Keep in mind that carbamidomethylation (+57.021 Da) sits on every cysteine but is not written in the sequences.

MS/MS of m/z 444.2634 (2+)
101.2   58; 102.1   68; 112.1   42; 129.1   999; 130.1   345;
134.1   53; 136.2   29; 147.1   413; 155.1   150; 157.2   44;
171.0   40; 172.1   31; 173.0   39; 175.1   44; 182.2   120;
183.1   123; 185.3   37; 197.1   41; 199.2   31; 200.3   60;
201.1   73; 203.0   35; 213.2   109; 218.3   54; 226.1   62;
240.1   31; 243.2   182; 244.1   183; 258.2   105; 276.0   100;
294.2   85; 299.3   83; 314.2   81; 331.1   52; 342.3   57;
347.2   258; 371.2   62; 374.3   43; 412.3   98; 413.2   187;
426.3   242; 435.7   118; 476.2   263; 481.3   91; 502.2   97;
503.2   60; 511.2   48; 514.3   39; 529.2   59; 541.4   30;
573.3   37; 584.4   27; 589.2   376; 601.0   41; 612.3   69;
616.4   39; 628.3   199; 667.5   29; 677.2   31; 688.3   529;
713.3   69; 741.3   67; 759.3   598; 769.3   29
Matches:
1. KAVIEAEK: 0.99
Calculated monoisotopic mass: 886.5124 Da
Precursor neutral mass: 886.512 Da
Residues whose order the peaks leave open: none
Interpreted peaks:
101.2   58 [a(1)]; 102.1   68 [?]; 112.1   42 [?]; 129.1   999 [y(1)-H2O]; 130.1   345 [?];
134.1   53 [?]; 136.2   29 [?]; 147.1   413 [y(1)]; 155.1   150 [?]; 157.2   44 [?];
171.0   40 [?]; 172.1   31 [?]; 173.0   39 [?]; 175.1   44 [?]; 182.2   120 [b(2)-H2O];
183.1   123 [b(2)-NH3]; 185.3   37 [?]; 197.1   41 [?]; 199.2   31 [?]; 200.3   60 [b(2)];
201.1   73 [?]; 203.0   35 [?]; 213.2   109 [?]; 218.3   54 [?]; 226.1   62 [?];
240.1   31 [?]; 243.2   182 [?]; 244.1   183 [?]; 258.2   105 [y(2)-H2O]; 276.0   100 [y(2)];
294.2   85 [?]; 299.3   83 [b(3)]; 314.2   81 [?]; 331.1   52 [?]; 342.3   57 [?];
347.2   258 [y(3)]; 371.2   62 [?]; 374.3   43 [?]; 412.3   98 [b(4)]; 413.2   187 [?];
426.3   242 [?]; 435.7   118 [?]; 476.2   263 [y(4)]; 481.3   91 [?]; 502.2   97 [?];
503.2   60 [?]; 511.2   48 [?]; 514.3   39 [?]; 529.2   59 [?]; 541.4   30 [b(5)];
573.3   37 [?]; 584.4   27 [?]; 589.2   376 [y(5)]; 601.0   41 [?]; 612.3   69 [b(6)];
616.4   39 [?]; 628.3   199 [?]; 667.5   29 [?]; 677.2   31 [?]; 688.3   529 [y(6)];
713.3   69 [?]; 741.3   67 [?]; 759.3   598 [y(7)]; 769.3   29 [?]

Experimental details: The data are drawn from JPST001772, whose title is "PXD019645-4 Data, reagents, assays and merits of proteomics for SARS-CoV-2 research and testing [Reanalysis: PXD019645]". Protease: trypsin. Note that the instrument was Orbitrap Fusion Lumos. Fragment m/z values are accurate only to about 0.5.